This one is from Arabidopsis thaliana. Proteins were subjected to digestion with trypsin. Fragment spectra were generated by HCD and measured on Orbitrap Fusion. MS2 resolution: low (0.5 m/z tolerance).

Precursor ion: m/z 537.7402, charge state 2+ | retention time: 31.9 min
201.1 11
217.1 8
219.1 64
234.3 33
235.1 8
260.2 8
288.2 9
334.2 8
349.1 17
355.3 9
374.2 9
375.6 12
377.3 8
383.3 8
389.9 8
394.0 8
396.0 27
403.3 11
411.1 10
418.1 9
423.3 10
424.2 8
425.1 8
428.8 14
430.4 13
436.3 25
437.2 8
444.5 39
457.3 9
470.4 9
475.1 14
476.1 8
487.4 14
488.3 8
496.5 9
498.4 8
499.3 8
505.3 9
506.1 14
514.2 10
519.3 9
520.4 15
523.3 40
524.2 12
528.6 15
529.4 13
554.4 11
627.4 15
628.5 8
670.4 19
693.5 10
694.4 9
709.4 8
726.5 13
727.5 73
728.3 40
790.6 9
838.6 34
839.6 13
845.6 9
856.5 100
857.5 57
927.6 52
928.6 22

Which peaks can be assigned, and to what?
  201.1 b2-H2O
  217.1 y2-NH3
  219.1 b2
  234.3 y2
  377.3 a4
  428.8 y8 2+
  436.3 y4
  437.2 y4 M+1
  505.3 y5-H2O
  523.3 y5
  524.2 y5 M+1
  670.4 y6
  726.5 b7
  727.5 y7
  728.3 y7 M+1
  856.5 y8
  857.5 y8 M+1
  927.6 y9

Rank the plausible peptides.
1) FAEGFSSDSK (confidence 99%)

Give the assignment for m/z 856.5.
mz=856.5; ion=y8; description=the last 8 residues (EGFSSDSK), charge 1+

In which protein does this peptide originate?
Nucleic acid-binding, OB-fold-like protein (At2g40660, Q93VB0), residues 61 to 70 (shared; other genes: 4).